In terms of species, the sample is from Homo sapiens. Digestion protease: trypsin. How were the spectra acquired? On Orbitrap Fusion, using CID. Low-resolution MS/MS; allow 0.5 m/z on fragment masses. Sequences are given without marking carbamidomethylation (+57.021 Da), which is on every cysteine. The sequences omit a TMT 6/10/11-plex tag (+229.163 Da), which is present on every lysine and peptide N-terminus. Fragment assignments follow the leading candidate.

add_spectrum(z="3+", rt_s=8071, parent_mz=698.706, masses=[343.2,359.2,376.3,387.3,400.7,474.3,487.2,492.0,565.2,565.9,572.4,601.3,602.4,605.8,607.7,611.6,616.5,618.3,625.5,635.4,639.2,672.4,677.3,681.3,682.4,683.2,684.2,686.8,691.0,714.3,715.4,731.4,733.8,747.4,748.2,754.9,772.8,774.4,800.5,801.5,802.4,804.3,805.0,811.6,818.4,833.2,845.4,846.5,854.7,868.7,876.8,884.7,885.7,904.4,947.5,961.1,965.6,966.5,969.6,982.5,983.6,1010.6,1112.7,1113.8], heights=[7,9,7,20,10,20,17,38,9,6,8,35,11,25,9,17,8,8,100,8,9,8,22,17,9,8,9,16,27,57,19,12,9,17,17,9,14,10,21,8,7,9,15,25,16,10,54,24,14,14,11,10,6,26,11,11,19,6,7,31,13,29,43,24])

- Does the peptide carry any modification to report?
  No modification to report.

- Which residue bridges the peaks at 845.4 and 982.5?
  For a gap of 137.1, the match is histidine (H), with residue mass 137.1.

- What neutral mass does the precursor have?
  2093.096 Da, i.e. (m/z − 1.00728) × 3.

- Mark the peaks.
  359.2 y3 | 487.2 y5 | 601.3 y6 | 714.3 y7 | 845.4 y8 | 982.5 y9 | 492.0 y9²⁺ | 565.2 y10²⁺ | 639.2 y11²⁺ | 774.4 y14²⁺ | 618.3 b4 | 731.4 b5 | 818.4 b6 | 965.6 b7 | 1112.7 b8 | 625.5 b9²⁺ | 691.0 b10²⁺ | 747.4 b11²⁺ | 804.3 b12²⁺ | 833.2 b13²⁺ | 868.7 b14²⁺ | 800.5 b6-H2O | 947.5 b7-H2O | 616.5 b9-H2O²⁺ | 602.4 y6+i | 715.4 y7+i | 801.5 b6-H2O+i | 846.5 y8+i | 966.5 b7+i | 983.6 y9+i | 1113.8 b8+i

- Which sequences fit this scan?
  DTTALSFFHMLNGAALR 99%

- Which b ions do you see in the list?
  b4, b5, b6, b7, b8, b9, b10, b11, b12, b13 and b14.